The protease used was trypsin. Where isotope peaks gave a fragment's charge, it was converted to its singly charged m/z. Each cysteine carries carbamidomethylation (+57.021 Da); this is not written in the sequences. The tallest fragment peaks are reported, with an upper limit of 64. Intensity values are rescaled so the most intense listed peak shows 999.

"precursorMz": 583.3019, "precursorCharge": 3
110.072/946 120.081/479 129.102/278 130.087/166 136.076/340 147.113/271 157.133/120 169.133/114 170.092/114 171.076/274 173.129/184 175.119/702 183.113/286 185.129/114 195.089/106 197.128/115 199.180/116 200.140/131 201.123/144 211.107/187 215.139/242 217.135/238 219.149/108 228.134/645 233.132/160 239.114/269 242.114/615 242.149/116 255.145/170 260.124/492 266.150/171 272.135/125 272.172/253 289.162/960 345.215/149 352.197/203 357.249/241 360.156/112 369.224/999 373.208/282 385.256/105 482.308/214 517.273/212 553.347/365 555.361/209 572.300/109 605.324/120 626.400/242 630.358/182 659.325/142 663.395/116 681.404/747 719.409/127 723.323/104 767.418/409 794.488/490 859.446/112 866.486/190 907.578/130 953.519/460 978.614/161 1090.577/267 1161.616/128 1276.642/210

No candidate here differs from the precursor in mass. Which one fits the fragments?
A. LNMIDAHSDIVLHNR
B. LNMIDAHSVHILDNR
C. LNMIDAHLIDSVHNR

It is B, LNMIDAHSVHILDNR.

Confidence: 99%
What each peak is: 110.072 imm. H, 175.119 y1, 200.140 a2, 211.107 b2-17, 228.134 b2, 272.135 y2-17, 289.162 y2, 360.156 internal-MID, 517.273 y4, 572.300 y10-18^2, 630.358 y5, 767.418 y6, 866.486 y7, 953.519 y8, 1090.577 y9, 1161.616 y10, 1276.642 y11